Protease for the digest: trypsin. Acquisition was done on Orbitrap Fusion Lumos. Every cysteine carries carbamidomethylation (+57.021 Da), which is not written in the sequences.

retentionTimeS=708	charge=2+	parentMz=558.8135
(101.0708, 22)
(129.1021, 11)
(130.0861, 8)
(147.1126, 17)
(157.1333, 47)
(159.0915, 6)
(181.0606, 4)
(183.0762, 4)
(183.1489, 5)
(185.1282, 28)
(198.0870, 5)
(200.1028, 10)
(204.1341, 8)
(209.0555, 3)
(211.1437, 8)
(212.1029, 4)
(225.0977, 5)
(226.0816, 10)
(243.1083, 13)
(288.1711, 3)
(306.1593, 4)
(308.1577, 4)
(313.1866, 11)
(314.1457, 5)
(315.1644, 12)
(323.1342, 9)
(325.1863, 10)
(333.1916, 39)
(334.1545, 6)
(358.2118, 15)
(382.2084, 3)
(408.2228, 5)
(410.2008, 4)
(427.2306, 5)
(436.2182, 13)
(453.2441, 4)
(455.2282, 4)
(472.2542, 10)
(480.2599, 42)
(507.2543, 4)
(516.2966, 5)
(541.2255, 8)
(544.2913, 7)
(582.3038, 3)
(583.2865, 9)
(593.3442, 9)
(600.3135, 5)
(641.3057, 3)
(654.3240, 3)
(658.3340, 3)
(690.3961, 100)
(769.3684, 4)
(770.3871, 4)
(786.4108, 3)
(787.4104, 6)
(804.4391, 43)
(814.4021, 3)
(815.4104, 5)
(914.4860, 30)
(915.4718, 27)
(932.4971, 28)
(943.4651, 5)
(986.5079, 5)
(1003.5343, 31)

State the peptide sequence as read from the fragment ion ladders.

From precursor m/z 558.8135 and charge 2+, the neutral mass comes to 1115.612 Da.

We read the y series from the C-terminus, starting from water plus a proton (19.018):
y1 147.1126: +128.0948 = K
y2 333.1916: +186.0790 = W
y3 480.2599: +147.0683 = F
y4 593.3442: +113.0843 = L/I
y5 690.3961: +97.0519 = P
y6 804.4391: +114.0430 = N
y7 932.4971: +128.0580 = Q
y8 1003.5343: +71.0372 = A
From: last y ion; to: whole peptide (MH+); difference: 113.09 = L/I

b series, read from the N-terminus, starting from a proton (1.007):
b2 185.1282: +184.1209 = a gap, perhaps A + L/I
b3 313.1866: +128.0584 = Q
b4 427.2306: +114.0440 = N

matched_peptide = LAQNPLFWK; calculated_mass = 1115.613 Da. The steps do not tell L from I, so the letters chosen there are not shown by the ladders.

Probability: 0.99
Ions assigned: 101.0708 imm(Q); 129.1021 y1-H2O; 130.0861 y1-NH3; 147.1126 y1; 157.1333 a2; 159.0915 imm(W); 183.1489 int(PL-CO); 185.1282 b2; 200.1028 int(AQ); 211.1437 int(PL); 212.1029 int(NP); 243.1083 int(QN); 306.1593 int(FW-CO); 313.1866 b3; 314.1457 int(AQN); 325.1863 int(NPL); 333.1916 y2; 334.1545 int(FW); 358.2118 int(PLF); 410.2008 b4-NH3; 427.2306 b4; 453.2441 int(QNPL); 472.2542 int(NPLF); 480.2599 y3; 507.2543 b5-NH3; 544.2913 int(PLFW); 593.3442 y4; 690.3961 y5; 787.4104 y6-NH3; 804.4391 y6; 915.4718 y7-NH3; 932.4971 y7; 986.5079 y8-NH3; 1003.5343 y8